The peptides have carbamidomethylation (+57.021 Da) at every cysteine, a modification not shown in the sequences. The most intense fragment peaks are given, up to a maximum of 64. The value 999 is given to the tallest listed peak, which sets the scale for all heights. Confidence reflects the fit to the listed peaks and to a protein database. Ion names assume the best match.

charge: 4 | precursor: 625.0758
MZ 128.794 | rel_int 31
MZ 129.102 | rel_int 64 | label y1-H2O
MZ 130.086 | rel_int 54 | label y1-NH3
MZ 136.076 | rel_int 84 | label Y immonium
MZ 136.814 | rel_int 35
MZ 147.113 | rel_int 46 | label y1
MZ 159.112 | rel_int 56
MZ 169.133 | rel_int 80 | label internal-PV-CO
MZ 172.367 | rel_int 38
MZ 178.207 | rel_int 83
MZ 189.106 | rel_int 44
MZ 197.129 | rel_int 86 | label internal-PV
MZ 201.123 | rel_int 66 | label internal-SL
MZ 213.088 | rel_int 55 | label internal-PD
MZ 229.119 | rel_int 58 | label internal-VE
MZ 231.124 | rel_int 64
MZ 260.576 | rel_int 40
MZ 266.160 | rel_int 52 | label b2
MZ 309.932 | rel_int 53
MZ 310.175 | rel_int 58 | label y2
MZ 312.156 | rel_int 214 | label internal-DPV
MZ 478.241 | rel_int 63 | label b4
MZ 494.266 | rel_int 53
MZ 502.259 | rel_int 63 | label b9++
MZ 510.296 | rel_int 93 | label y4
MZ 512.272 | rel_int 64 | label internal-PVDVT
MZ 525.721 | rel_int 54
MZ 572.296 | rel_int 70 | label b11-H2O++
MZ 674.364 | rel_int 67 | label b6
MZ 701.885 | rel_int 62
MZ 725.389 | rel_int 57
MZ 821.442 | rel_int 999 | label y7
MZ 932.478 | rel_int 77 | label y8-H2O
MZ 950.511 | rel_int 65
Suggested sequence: KHPDPVVETASLSSVEPVDVTYK
Estimated probability: 0.90
Formula: C111H177N27O38
Calculated monoisotopic mass: 2496.2748 Da
Mass error: -0.3 ppm
Share of listed intensity explained: 77%
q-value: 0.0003
Precursor neutral mass: 2496.274 Da
Residues whose order the peaks leave open: K1-H2, P3-D4, P5-V6, V7-T9, A10-E16, P17-D19, V20-T21

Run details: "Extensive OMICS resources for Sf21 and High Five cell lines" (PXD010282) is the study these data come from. Species listed for the study: Spodoptera frugiperda and Trichoplusia ni. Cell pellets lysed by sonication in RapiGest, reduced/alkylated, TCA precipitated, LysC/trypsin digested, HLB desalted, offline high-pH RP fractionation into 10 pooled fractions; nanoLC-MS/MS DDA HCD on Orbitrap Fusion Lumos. Sample details: strain: High Five; material: cells; extract: tryptic peptides, high pH reversed-phase prefractionated; method: MaxQuant Andromeda peak list, HCD FTMS. Peptides were produced with trypsin as the protease. Note that fragments of known charge are reported as if singly charged.